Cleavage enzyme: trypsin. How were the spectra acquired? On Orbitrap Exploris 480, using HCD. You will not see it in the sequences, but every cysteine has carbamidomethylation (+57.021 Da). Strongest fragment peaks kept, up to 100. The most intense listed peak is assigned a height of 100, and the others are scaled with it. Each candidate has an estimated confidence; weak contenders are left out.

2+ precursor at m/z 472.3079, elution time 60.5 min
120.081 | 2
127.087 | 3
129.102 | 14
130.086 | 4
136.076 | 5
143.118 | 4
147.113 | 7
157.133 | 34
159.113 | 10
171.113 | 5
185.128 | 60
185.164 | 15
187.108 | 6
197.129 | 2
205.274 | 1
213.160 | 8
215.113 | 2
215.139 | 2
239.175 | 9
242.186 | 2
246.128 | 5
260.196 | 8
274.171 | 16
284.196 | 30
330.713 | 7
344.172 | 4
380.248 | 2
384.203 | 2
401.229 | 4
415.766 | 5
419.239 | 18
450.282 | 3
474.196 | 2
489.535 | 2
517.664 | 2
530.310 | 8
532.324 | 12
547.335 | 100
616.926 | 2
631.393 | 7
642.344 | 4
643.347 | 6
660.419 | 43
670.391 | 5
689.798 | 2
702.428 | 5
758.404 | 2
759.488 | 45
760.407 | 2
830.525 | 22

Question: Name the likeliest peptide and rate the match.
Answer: LAVLPFRK
Conf.: 0.99

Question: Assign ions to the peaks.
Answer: y1 +K (147.113); y3 +FR (450.282); y4 +P (547.335); y4²⁺ (274.171); y5 +L (660.419); y5²⁺ (330.713); y6 +V (759.488); y6²⁺ (380.248); y7 +A (830.525); y7²⁺ (415.766); b2 +LA (185.128); b3 +V (284.196); y1-H2O (129.102); y1-NH3 (130.086); y4-NH3 (530.310); a2 (157.133); int. AV-CO (143.118); int. AV (171.113); int. VL-CO (185.164); int. VL (213.160); int. PFR (401.229); F immonium (120.081)